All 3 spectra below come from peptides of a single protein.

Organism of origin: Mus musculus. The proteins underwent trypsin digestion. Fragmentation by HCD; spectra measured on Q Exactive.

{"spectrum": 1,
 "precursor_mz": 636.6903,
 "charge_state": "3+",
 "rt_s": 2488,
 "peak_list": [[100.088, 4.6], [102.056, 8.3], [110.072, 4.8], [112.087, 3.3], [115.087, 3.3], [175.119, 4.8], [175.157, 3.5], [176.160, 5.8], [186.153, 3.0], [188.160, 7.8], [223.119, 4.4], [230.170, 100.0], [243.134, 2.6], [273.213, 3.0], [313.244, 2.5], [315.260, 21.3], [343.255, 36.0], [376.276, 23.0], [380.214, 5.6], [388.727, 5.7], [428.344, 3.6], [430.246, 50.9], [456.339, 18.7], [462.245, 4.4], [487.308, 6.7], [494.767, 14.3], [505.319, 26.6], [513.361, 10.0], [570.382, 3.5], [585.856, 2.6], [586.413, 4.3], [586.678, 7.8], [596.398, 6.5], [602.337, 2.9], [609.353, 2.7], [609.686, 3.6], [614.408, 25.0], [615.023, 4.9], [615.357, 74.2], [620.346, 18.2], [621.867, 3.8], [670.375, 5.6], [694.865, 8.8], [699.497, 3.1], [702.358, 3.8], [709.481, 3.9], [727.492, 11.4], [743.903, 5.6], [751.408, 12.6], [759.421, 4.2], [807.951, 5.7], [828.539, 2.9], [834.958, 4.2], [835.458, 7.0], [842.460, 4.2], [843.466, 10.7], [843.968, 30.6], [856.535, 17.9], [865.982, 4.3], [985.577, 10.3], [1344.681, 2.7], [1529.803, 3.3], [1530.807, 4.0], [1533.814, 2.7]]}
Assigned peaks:
y1	376.276
y2	505.319
y3	620.346
y4^2	388.727
y5^2	462.245
b1	343.255
b2	456.339
b3	513.361
b4	614.408
b5	727.492
b6	856.535
b7	985.577
y2-H2O	487.308
y3-H2O	602.337
y4-NH3	759.421
y4-NH3^2	380.214
y5-CH4SO^2	430.246
b4-H2O	596.398
b5-H2O	709.481
a1	315.260
a2	428.344
a4	586.413
a5	699.497
a6	828.539
parent-CH4SO^3	615.357
immonium E	102.056
immonium R-NH3	112.087
cleaved tag	230.170
Peptide: [TMT6plex]-LLGTLEEM[Oxidation]RDEK[TMT6plex] (confidence 99%)

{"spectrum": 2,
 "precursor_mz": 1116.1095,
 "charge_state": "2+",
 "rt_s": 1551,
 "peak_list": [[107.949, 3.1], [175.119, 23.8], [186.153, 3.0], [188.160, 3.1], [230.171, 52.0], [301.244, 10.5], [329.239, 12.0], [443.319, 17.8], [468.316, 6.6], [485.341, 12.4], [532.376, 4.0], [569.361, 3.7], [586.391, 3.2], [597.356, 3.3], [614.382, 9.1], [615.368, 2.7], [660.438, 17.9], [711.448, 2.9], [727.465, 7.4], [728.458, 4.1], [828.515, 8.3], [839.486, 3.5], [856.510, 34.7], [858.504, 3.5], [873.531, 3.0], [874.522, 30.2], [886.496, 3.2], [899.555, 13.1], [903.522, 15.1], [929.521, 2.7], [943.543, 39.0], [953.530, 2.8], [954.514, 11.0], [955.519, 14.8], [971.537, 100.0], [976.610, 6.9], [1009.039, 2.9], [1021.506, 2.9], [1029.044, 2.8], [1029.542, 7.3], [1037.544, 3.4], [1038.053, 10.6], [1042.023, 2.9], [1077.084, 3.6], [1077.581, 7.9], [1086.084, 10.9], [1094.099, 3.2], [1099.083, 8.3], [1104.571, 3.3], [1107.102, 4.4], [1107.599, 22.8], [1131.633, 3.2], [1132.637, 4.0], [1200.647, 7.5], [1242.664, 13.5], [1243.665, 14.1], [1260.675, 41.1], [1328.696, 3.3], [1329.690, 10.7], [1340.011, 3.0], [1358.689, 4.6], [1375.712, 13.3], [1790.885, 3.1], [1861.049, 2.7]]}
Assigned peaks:
y1	175.119
y2	532.376
y3	660.438
y5	903.522
y7	1131.633
y8	1260.675
y9	1375.712
b1	329.239
b2	485.341
b3	614.382
b4	727.465
b5	856.510
b6	971.537
b9	1328.696
b13^2	1029.044
y5-NH3	886.496
y8-H2O	1242.664
y9-NH3	1358.689
b2-NH3	468.316
b3-NH3	597.356
b5-NH3	839.486
b6-H2O	953.530
b6-NH3	954.514
a1	301.244
a3	586.391
a5	828.515
a6	943.543
parent-H2O^2	1107.102
parent-NH3^2	1107.599
int. EQK[TMT6plex]	615.368
cleaved tag	230.171
y7 iso1	1132.637
y8-H2O iso1	1243.665
Peptide: [TMT6plex]-VRELEN[Deamidated]EVENEQK[TMT6plex]R (confidence 99%)

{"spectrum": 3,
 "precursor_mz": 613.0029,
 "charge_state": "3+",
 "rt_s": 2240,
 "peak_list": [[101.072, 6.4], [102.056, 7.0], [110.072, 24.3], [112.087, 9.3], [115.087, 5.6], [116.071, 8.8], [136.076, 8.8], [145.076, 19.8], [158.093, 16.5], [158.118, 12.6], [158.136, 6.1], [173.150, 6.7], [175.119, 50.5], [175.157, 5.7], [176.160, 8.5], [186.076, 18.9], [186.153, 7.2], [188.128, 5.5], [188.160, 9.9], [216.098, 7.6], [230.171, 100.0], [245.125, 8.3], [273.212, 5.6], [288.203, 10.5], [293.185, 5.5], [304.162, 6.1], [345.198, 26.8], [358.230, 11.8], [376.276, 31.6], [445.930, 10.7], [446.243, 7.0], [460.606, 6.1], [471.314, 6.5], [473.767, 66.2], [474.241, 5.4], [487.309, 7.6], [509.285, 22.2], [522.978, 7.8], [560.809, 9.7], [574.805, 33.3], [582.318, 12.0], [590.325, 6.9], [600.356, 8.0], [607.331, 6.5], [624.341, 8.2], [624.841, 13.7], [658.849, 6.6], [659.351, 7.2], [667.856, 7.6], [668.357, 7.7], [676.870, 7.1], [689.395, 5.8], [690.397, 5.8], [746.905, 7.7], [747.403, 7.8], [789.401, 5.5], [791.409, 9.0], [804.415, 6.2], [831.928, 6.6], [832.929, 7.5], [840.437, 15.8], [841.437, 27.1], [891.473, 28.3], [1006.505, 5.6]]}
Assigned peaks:
y1	175.119
y5	590.325
y6	689.395
y8	891.473
y8^2	446.243
y9	1006.505
y11^2	746.905
b1	345.198
b2	474.241
b4^2	473.767
b5^2	509.285
b6^2	574.805
b7^2	624.341
b8^2	667.856
y1-NH3	158.093
y2-NH3	245.125
b8-H2O^2	658.849
parent-NH3^3	607.331
immonium Q	101.072
immonium E	102.056
immonium R-NH3	112.087
cleaved tag	230.171
b8-H2O^2 iso1	659.351
b8^2 iso1	668.357
y11^2 iso1	747.403
Peptide: [TMT6plex]-DEK[TMT6plex]DAMVSQLSR (confidence 99%)

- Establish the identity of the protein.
  Myosin-4 (Myh4, Q5SX39).